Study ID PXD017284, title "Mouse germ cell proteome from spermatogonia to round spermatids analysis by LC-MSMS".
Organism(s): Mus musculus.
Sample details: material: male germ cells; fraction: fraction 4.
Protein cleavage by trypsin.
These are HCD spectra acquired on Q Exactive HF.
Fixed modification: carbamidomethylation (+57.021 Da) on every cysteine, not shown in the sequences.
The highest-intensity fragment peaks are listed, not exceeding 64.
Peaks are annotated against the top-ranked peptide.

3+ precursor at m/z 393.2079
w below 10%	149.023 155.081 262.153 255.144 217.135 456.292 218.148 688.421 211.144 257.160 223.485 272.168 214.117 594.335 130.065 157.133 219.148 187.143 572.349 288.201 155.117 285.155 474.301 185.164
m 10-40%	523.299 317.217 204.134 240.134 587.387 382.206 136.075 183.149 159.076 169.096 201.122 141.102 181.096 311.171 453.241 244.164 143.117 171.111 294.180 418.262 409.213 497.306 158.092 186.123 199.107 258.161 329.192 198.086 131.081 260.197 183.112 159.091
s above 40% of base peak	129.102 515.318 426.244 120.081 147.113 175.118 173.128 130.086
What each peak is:
y1 +R 175.118
y2 +P 272.168
y3 +G 329.192
y4 +P 426.244
y5 +P 523.299
y5++ 262.153
y6 +A 594.335
b2 +PA 169.096
b3 +A 240.134
b4 +A 311.171
b5 +A 382.206
b6 +A 453.241
y1-NH3 158.092
y2-NH3 255.144
y4-NH3 409.213
a2 141.102
int(AAA) 214.117
int(AAAA) 285.155
Sequence: PAAAAAMAPPGPR
Probability: 0.99
Modifications: none
Formula: C51H84N16O14S
Precursor mass error: -4.7 ppm
Matched intensity: 29%
Bond coverage: 11 of 12
Protein: Dihydrolipoyllysine-residue acetyltransferase component of pyruvate dehydrogenase complex, mitochondrial (Dlat, Q8BMF4)
Position in protein: 394-406
Protein's organism: Mus musculus
Order not shown by the fragments: P1-A2